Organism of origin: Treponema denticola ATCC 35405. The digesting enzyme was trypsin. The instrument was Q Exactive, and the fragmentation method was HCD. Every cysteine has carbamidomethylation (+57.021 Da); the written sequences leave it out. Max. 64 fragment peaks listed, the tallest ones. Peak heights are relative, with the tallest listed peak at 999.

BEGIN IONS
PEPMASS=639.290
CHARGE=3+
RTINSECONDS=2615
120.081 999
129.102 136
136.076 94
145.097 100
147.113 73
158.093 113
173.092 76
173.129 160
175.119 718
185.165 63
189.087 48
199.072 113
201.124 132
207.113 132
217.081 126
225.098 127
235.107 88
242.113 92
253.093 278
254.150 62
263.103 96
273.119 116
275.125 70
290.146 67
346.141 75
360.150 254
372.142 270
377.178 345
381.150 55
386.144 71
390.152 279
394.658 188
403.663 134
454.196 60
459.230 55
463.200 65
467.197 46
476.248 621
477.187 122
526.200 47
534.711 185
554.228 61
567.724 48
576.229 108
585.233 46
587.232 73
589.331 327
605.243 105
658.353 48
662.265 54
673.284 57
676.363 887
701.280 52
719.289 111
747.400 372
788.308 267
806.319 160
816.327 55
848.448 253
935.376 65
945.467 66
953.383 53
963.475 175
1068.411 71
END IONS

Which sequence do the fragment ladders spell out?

The precursor sits at m/z 639.290 with charge 3+, so the neutral mass is 1914.848 Da.

With water plus a proton (19.018) as the starting point, the y ladder from the C-terminus reads:
y1 175.119: +156.101 = R
y2 290.146: +115.027 = D
y3 377.178: +87.032 = S
y4 476.248: +99.070 = V
y5 589.331: +113.083 = L/I
y6 676.363: +87.032 = S
y7 747.400: +71.037 = A
y8 848.448: +101.048 = T
y9 963.475: +115.027 = D
Taking the last y ion from MH+ leaves 952.38 = a gap, left open

From a start of one proton (1.007), the b ions read from the N-terminal end:
b2 253.093: +252.086 = a gap that may be D + H (this step gives no order)
b3 390.152: +137.059 = H
b4 477.187: +87.035 = S
b5 605.243: +128.056 = Q
b6 662.265: +57.022 = G
b7 719.289: +57.024 = G
b8 806.319: +87.030 = S
b9 953.383: +147.064 = F
b10 1068.411: +115.028 = D

Sequence with mass gaps: <252.086>HSQGGSFDTASLVSDR. Mass does not tell L from I, so L stands for either.

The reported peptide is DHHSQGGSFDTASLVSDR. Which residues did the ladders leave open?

252.086: DH, 252.086 by calculation
Peptide mass: 1914.846 Da (calculated).

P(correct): 99%
Matched peaks: 175.12 y1, 290.15 y2, 377.18 y3, 476.25 y4, 589.33 y5, 676.36 y6, 747.40 y7, 848.45 y8, 963.48 y9, 253.09 b2, 390.15 b3, 477.19 b4, 605.24 b5, 662.27 b6, 719.29 b7, 360.15 b7++, 806.32 b8, 403.66 b8++, 953.38 b9, 1068.41 b10, 534.71 b10++, 585.23 b11++, 158.09 y1-NH3, 273.12 y2-NH3, 658.35 y6-H2O, 945.47 y9-H2O, 372.14 b3-H2O, 587.23 b5-H2O, 701.28 b7-H2O, 788.31 b8-H2O, 394.66 b8-H2O++, 935.38 b9-H2O, 526.20 b10-NH3++, 576.23 b11-H2O++, 225.10 a2, 145.10 internal-TA-CO, 173.09 internal-TA, 173.13 internal-SL-CO, 189.09 internal-DT-CO, 199.07 internal-DT-H2O, 201.12 internal-SL, 207.11 internal-SF-CO, 217.08 internal-DT, 235.11 internal-SF, 263.10 internal-FD, 275.13 internal-HH, 120.08 imm. F